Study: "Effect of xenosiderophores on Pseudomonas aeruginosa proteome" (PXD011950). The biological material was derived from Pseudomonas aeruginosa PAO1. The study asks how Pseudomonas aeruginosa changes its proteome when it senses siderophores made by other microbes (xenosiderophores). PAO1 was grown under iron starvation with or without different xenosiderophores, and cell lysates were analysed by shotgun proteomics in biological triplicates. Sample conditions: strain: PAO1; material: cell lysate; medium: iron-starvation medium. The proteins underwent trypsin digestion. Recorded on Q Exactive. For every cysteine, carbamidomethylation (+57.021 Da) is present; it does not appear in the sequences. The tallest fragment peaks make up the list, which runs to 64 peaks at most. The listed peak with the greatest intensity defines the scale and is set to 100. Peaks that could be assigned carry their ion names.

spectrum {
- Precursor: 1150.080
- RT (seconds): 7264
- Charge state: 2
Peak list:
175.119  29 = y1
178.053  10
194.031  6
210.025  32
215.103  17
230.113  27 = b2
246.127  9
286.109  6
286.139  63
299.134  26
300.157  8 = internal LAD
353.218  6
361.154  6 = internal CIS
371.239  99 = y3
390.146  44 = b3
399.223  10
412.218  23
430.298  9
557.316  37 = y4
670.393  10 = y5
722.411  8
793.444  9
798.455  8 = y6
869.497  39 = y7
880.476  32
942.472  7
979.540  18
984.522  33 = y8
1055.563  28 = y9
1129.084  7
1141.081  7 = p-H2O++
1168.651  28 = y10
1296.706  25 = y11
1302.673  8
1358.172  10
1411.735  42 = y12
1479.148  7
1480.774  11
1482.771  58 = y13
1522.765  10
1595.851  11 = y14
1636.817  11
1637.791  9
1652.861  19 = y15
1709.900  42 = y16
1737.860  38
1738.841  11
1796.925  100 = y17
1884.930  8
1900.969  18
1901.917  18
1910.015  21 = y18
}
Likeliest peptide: TQCISGGLADQLADAQLWPVR
P(correct): 0.99
Elemental formula: C99H159N29O32S; Calculated monoisotopic mass: 2298.1427 Da; Protein: Sigma factor AlgU regulatory protein MucB (mucB, P38108); Protein positions: 88-108; Precursor neutral mass: 2298.145 Da